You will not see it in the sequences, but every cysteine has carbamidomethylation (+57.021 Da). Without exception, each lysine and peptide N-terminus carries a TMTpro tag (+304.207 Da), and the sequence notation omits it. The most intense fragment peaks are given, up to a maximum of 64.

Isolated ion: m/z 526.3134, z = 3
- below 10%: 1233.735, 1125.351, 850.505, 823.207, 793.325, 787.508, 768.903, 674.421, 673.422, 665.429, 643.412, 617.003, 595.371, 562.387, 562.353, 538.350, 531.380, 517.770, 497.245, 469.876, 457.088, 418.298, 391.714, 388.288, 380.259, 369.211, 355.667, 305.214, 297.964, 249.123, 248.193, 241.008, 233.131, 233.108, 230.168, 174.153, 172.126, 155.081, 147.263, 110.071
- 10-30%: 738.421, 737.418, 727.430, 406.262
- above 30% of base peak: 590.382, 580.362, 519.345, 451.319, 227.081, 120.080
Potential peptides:
- TLAM(ox)IFEK: high
Molecular formula: C60[13C]14H123N11[15N]4O19S; Precursor mass error: -0.5 ppm; Share of listed intensity explained: 64%; Backbone bonds with an ion: 7 of 7; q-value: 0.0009
Marked peaks:
ion	m/z
imm(F)	120.080
intact tag	305.214
b1	406.262
y1	451.319
b2	519.345
y2-H2O	562.353
a3	562.387
y2	580.362
b3	590.382
b4-CH4SO	673.422
y3	727.430
b4	737.418
b5	850.505

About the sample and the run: The protease used was trypsin. Mass spectrometer: Orbitrap Exploris 480. Fragment peaks have been charge-reduced to 1+ wherever their charge could be determined.